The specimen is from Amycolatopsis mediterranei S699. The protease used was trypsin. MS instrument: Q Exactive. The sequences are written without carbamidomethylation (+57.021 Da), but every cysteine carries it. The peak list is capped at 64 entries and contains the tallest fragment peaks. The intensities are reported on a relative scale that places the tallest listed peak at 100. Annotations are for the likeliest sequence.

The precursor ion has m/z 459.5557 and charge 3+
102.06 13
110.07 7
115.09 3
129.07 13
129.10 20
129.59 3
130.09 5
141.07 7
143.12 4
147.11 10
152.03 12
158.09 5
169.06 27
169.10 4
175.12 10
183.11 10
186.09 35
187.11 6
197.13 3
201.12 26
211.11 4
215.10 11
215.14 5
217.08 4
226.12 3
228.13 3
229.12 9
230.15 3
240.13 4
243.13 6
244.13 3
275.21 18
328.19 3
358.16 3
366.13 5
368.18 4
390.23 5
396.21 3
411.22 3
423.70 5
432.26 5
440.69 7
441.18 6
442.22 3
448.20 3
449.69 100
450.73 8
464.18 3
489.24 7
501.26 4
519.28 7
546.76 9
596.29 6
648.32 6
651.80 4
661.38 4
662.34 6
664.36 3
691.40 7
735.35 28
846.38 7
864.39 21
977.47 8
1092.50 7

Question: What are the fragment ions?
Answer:
147.11 y1 +K
275.21 y2 +K
390.23 y3 +D
519.28 y4 +E
648.32 y5 +E
735.35 y6 +S
368.18 y6^2+
864.39 y7 +E
977.47 y8 +L
489.24 y8^2+
1092.50 y9 +D
546.76 y9^2+
596.29 y10^2+ +V
186.09 b2 +GQ
129.10 y1-18
130.09 y1-17
129.59 y2-17^2+
187.11 y3-17^2+
501.26 y4-18
846.38 y7-18
423.70 y7-18^2+
651.80 y11-17^2+
169.06 b2-17
158.09 a2
328.19 int(VDL)
358.16 int(DLE)
102.06 immonium E

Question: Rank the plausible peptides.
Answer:
* GQVDLESEEDKK (0.99)

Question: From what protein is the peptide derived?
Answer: Chaperone protein HtpG (htpG, A0A9R0NYC8), residues 485 to 496.

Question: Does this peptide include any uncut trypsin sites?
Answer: Missed sites: 1, after K11.

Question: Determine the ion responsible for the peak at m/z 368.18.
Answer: The ion observed at m/z 368.18 is y6^2+. It represents the last 6 residues (SEEDKK), charge 2+.